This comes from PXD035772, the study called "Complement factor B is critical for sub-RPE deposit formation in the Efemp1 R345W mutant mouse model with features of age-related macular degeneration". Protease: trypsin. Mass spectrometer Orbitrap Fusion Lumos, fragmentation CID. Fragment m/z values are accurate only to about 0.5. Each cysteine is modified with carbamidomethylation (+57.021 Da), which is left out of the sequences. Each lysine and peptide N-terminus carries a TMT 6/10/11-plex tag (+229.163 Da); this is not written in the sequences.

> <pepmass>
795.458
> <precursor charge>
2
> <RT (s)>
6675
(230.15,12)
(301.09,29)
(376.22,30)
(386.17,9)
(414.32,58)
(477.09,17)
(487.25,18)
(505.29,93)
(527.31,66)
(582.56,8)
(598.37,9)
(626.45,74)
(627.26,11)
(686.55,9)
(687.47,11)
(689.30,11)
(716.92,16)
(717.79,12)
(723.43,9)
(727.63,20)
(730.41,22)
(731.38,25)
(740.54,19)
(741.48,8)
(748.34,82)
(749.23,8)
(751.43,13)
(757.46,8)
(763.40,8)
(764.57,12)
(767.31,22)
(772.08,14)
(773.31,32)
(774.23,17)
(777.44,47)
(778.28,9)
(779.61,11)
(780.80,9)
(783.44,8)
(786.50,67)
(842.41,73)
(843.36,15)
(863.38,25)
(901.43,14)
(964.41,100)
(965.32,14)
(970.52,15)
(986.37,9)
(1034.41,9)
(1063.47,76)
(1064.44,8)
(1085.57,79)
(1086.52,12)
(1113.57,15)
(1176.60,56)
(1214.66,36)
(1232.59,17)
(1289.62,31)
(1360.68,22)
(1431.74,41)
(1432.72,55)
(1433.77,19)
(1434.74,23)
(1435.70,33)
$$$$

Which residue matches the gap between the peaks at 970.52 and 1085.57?
The match is aspartate (D): gap 115.05, residue mass 115.03.

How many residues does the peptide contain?
10 residues.

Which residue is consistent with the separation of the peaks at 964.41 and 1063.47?
A residue mass of 99.07, that of valine (V), matches the observed gap of 99.06.

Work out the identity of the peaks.
m/z 376.22: y1 +K
m/z 505.29: y2 +E
m/z 748.34: y4 +QD
m/z 863.38: y5 +D
m/z 964.41: y6 +T
m/z 1063.47: y7 +V
m/z 1176.60: y8 +L
m/z 1289.62: y9 +L
m/z 301.09: b1 +A
m/z 414.32: b2 +L
m/z 527.31: b3 +L
m/z 626.45: b4 +V
m/z 842.41: b6 +TD
m/z 970.52: b7 +Q
m/z 1085.57: b8 +D
m/z 1214.66: b9 +E
m/z 487.25: y2-H2O
m/z 730.41: y4-H2O
m/z 731.38: y4-NH3
m/z 386.17: a2
m/z 598.37: a4
m/z 786.50: precursor-H2O^2+
m/z 627.26: b4 isotope
m/z 749.23: y4 isotope
m/z 843.36: b6 isotope
m/z 965.32: y6 isotope
m/z 1064.44: y7 isotope
m/z 1086.52: b8 isotope

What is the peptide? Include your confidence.
- ALLVTDQDEK, probability 99%